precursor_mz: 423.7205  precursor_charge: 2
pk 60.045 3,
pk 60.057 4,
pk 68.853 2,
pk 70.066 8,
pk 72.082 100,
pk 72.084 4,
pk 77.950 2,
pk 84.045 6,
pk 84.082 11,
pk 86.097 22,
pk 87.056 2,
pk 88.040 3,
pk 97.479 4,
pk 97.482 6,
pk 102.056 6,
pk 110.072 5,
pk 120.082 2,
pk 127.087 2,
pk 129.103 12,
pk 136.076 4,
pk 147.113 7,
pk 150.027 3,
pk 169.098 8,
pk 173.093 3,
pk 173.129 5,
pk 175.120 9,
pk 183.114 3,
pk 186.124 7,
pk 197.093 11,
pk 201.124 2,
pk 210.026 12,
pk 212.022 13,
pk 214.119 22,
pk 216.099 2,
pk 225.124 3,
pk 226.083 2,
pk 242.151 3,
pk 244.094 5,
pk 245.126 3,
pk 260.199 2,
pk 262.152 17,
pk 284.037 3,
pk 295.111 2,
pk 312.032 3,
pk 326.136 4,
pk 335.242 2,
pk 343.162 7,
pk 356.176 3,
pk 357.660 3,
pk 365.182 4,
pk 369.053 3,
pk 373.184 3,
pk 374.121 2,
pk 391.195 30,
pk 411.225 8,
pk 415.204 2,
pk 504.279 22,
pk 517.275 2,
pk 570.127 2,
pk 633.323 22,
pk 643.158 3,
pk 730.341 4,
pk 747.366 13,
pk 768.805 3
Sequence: VNELESR (high, 99%)
Calculated mass: 845.4243 Da
Matched intensity: 65%
Bonds covered: 6 of 6
Residues whose order the peaks leave open: none
Labelled peaks: imm(S) 60.045 | imm(V) 72.082 | imm(E-H2O) 84.045 | imm(L/I) 86.097 | imm(N) 87.056 | imm(E) 102.056 | y1 175.120 | a2 186.124 | b2-NH3 197.093 | b2 214.119 | int NE-CO 216.099 | int NE-H2O 226.083 | int NE 244.094 | y2-NH3 245.126 | y2 262.152 | b3-NH3 326.136 | b3 343.162 | y6-H2O 2+ 365.182 | y3-H2O 373.184 | y3 391.195 | prec-NH3 2+ 415.204 | y4 504.279 | y5 633.323 | y6-NH3 730.341 | y6 747.366

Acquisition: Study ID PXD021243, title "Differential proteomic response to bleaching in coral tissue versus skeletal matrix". Sample conditions: organism: Montipora capitata; material: skeletal matrix; treatment: non-bleached. Enzyme: trypsin. Instrument and fragmentation method: Q Exactive, HCD.